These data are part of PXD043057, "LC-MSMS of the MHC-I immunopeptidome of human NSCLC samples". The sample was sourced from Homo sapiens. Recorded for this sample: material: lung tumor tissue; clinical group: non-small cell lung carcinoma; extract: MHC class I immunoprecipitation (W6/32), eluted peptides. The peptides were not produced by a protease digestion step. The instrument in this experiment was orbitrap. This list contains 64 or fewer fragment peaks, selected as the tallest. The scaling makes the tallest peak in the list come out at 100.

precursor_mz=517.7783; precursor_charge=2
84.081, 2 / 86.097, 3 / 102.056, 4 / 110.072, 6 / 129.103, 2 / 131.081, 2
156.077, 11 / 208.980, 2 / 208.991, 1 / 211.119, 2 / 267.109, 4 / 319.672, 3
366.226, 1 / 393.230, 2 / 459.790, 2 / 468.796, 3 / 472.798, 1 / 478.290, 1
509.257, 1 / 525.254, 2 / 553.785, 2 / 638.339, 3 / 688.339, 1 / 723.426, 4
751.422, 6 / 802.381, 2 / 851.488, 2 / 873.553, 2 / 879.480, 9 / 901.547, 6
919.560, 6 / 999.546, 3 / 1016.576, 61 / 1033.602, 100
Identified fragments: 156.077: y1, 525.254: b5, 638.339: b6, 319.672: b6^2, 751.422: b7, 879.480: b8, 267.109: y2-17, 723.426: a7, 851.488: a8, 86.097: immonium L/I, 110.072: immonium H
Candidates:
1. GRSSHLLQH	weak
2. SRGSHLIQH	very weak
Neutral mass: 1033.542 Da